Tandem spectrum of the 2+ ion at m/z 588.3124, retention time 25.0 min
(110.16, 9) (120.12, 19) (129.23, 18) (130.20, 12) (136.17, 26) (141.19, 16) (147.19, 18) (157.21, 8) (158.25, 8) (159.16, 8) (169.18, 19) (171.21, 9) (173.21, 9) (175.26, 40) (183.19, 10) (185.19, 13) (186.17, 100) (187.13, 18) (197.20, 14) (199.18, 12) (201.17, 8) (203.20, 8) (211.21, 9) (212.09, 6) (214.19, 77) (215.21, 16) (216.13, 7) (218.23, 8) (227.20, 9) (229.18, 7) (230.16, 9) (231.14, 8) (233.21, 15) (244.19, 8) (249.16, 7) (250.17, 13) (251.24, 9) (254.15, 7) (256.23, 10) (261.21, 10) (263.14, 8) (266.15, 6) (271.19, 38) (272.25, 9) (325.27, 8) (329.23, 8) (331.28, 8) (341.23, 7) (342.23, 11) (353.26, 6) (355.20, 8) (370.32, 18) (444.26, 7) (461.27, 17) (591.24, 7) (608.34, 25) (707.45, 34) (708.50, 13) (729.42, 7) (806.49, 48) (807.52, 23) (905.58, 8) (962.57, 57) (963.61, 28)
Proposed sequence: NVGVVVFGNDR
P(correct): 99%
Theoretical neutral mass: 1174.6095 Da
Error: +0.7 ppm
Matched intensity: 57%
Bond coverage: 7 of 10
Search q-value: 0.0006
Protein: ATP synthase subunit alpha (409114, A0A7M7R5I4)
Location: 107-117
Species: Apis mellifera
Cleavage: one end was not made by the enzyme
Labelled peaks: 175.26 [y1 +R] | 461.27 [y4 +GND] | 608.34 [y5 +F] | 707.45 [y6 +V] | 806.49 [y7 +V] | 905.58 [y8 +V] | 962.57 [y9 +G] | 214.19 [b2 +NV] | 271.19 [b3 +G] | 370.32 [b4 +V] | 157.21 [y1-H2O] | 591.24 [y5-NH3] | 197.20 [b2-NH3] | 254.15 [b3-NH3] | 353.26 [b4-NH3] | 186.17 [a2] | 342.23 [a4] | 120.12 [F immonium] | 708.50 [y6 isotope] | 807.52 [y7 isotope] | 963.61 [y9 isotope]

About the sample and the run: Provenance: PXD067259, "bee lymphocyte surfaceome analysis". organism=Apis mellifera. Experimental condition: material: hemocytes; extract: cell-surface tryptic shaving peptides. Protein cleavage by trypsin. For these measurements the instrument was Orbitrap Exploris 240 and fragmentation was done by HCD. Low-resolution MS/MS; allow 0.5 m/z on fragment masses.